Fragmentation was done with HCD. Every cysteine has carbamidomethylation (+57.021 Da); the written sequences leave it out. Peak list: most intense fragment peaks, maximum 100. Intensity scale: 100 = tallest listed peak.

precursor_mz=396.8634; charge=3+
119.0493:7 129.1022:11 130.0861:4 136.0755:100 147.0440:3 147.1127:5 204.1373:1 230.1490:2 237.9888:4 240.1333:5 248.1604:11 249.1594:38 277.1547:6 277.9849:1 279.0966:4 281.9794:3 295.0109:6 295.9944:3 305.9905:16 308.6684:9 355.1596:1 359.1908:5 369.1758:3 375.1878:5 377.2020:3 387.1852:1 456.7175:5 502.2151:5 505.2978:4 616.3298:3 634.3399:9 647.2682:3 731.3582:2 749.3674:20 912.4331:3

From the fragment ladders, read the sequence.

Precursor record: m/z 396.8634 | charge 3+ | neutral mass 1187.568 Da.

y ions, from the C-terminus, starting at water plus a proton (19.018):
y1 147.1127: +128.0949 = K
y2 248.1604: +101.0477 = T
y3 377.2020: +129.0416 = E
y4 505.2978: +128.0958 = K
y5 634.3399: +129.0421 = E
y6 749.3674: +115.0275 = a gap consistent with D
y7 912.4331: +163.0657 = Y
MH+ - last y ion: 276.14 = a gap consistent with L/I + Y

These singly charged ions give only part of the sequence: <276.14>Y<115.0275>EKETK.

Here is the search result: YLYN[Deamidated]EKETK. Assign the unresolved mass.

YL accounts for the 276.14 gap (calc. 276.147).
N[Deamidated] accounts for the 115.0275 gap (calc. 115.027).
Calculated mass 1187.571 Da; observed 1187.568 Da.

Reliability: confident, 99%
Annotation: 129.1022 (y1-H2O) | 130.0861 (y1-NH3) | 136.0755 (Imm-Y) | 147.1127 (y1) | 230.1490 (y2-H2O) | 248.1604 (y2) | 249.1594 (a2) | 277.1547 (b2) | 279.0966 (int(YN[Deamidated])) | 308.6684 (y5-H2O^2+) | 359.1908 (y3-H2O) | 369.1758 (int(EKE-H2O)) | 375.1878 (y6^2+) | 377.2020 (y3) | 387.1852 (int(EKE)) | 456.7175 (y7^2+) | 502.2151 (int(N[Deamidated]EKE)) | 505.2978 (y4) | 616.3298 (y5-H2O) | 634.3399 (y5) | 731.3582 (y6-H2O) | 749.3674 (y6) | 912.4331 (y7)